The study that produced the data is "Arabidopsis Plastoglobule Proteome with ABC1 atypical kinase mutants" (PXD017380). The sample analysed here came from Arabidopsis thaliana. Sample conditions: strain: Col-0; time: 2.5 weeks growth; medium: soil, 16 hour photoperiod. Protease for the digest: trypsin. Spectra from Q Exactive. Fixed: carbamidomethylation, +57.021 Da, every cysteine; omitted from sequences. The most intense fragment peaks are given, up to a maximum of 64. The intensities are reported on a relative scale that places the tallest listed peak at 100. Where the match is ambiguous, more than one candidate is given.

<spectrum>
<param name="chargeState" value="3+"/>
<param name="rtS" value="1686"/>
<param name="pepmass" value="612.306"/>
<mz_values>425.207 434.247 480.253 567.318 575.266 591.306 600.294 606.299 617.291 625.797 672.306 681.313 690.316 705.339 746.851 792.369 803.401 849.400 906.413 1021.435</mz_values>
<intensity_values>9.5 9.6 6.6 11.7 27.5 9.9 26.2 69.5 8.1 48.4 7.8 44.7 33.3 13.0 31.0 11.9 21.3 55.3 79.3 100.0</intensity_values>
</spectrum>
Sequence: QTLLETKDGGSTW[+31.9898]NPR
Estimated confidence: 85%
Other contenders: none of these (15%)
Mods: dioxidation on W13 | Theoretical neutral mass: 1833.8857 Da | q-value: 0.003 | Observed mass: 1833.896 Da | Stretches of unproven order: Q1-T2, T12-R16
Labelled peaks:
mz,ion
705.339,y5
792.369,y6
849.400,y7
425.207,y7^2
906.413,y8
1021.435,y9
575.266,y10^2
625.797,y11^2
690.316,y12^2
746.851,y13^2
803.401,y14^2
617.291,y11-NH3^2
681.313,y12-H2O^2
567.318,b5-H2O
606.299,parent-H2O^3